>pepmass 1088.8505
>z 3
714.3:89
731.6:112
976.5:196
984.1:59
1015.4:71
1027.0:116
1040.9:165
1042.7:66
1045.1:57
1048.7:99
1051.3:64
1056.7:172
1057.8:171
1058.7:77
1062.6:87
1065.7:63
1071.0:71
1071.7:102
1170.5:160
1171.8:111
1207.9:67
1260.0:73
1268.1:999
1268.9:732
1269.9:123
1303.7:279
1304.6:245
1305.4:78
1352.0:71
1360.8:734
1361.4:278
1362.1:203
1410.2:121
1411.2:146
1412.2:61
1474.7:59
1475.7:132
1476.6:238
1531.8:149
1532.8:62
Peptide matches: {"STEEVNAPVEEEPKPTEVENPTAEEDVPAK": "toss-up"}
Measured neutral mass: 3263.530 Da
Fragment annotation: b7-NH3 714.3, b7 731.6, y19 2+ 1040.9, y10 or b10 1056.7, y11 1170.5, y23 2+ 1268.1, b27 2+ 1475.7

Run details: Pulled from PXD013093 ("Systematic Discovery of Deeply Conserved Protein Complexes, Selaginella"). Sample source (organism): Selaginella moellendorffii. Recorded for this sample: run type: fraction series; material: green tissue; extract: native protein extract, size exclusion chromatography; fraction: SEC fraction 06. Digestion enzyme: trypsin. Spectrometer: Orbitrap Fusion Lumos. Fragment masses are of low resolution, good to about 0.5 m/z.